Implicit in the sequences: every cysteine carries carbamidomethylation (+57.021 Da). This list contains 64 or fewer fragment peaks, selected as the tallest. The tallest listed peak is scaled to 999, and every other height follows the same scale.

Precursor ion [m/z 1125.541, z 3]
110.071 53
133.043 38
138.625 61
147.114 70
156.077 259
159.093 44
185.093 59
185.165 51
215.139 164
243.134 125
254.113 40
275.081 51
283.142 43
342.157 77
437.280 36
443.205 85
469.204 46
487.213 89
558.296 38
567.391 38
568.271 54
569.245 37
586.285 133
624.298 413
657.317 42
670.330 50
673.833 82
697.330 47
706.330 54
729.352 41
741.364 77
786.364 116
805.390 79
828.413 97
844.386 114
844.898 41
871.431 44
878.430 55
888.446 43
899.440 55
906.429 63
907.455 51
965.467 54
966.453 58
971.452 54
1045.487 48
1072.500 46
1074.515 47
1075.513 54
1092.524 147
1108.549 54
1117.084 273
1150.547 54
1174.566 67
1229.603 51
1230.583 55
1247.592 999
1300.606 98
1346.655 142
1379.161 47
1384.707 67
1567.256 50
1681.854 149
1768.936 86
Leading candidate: IEPSSSQVAEGQTLDLNCVVPGQSHAQVTWH
Reliability: good, 90%
Elemental formula: C144H224N42O50S | Monoisotopic mass: 3373.5997 Da | Explained intensity: 60% | Backbone bonds with an ion: 14 of 30 | Observed mass: 3373.601 Da | Specificity: one end was not made by the enzyme | Order not fixed by the main ion series: I1-E2, P3-Q7, E10-V19, G22-Q23, Q27-V28
Annotated peaks:
110.07,imm. H
133.04,imm. C(cam)
156.08,y1
159.09,imm. W
185.09,PS internal
215.14,a2
243.13,b2
275.08,NC internal
283.14,PGQ internal
342.16,y2
443.21,y3
487.21,PSSSQ internal
586.29,PSSSQV internal
624.30,y11++
670.33,y5
673.83,y12++
729.35,b7
741.36,y6
828.41,b8
878.43,y7
899.44,b9
965.47,y8
1072.50,y19-H2O++
1075.51,y9-H2O
1150.55,y10
1229.60,y11-H2O
1230.58,y11-NH3
1247.59,y11
1346.66,y12
1379.16,y25-NH3++

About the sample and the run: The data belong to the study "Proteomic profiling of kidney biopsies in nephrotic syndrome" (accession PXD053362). Material from Homo sapiens was analysed. The sample: material: laser-microdissected kidney biopsy tissue (FFPE); clinical group: idiopathic nephrotic syndrome. The proteins were cleaved with trypsin. MS/MS on Orbitrap Exploris 480, fragmentation by HCD.